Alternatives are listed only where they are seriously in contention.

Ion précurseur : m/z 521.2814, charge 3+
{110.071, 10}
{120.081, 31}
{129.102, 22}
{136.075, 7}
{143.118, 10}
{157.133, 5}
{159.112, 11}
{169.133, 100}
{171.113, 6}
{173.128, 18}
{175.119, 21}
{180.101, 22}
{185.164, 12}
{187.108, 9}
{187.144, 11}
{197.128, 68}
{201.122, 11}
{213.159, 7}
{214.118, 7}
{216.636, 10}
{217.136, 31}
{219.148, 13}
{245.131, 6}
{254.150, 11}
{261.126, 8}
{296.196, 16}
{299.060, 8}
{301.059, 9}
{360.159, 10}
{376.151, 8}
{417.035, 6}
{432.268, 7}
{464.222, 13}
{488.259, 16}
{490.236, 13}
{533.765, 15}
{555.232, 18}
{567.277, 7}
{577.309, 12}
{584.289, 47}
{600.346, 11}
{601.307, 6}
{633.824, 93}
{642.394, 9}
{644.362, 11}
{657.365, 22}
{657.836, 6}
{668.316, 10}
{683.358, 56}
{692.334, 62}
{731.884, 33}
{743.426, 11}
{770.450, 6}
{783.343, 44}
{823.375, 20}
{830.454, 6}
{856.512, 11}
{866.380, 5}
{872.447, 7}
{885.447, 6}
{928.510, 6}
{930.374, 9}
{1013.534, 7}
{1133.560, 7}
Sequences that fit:
#1 VPVVTGVSEFDTRR, probability 0.99
Chemical formula: C68H112N20O22; Theoretical neutral mass: 1560.8260 Da; Intensity explained: 49%; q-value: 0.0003; Residues whose order the peaks leave open: G6-D11, T12-R13
Fragment ions: 120.081 -> immonium F, 159.112 -> int VS-CO, 169.133 -> a2, 173.128 -> int VT-CO, 175.119 -> y1, 187.108 -> int VS, 197.128 -> b2, 201.122 -> int VT, 216.636 -> y3^2, 296.196 -> b3, 432.268 -> y3, 488.259 -> y13^3, 533.765 -> y9^2, 584.289 -> y10^2, 633.824 -> y11^2, 683.358 -> y12^2, 731.884 -> y13^2
Likely co-fragmented peptide: LM[Oxidation]DIGC[Carbamidomethyl]YR/2 at m/z 522.24, with 261.126 -> b2, 376.151 -> b3, 555.232 -> y4, 668.316 -> y5, 783.343 -> y6, 930.374 -> y7

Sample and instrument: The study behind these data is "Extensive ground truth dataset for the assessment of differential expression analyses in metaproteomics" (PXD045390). The digesting enzyme was trypsin. Instrument used: Orbitrap Exploris 480. Fragmentation used: HCD.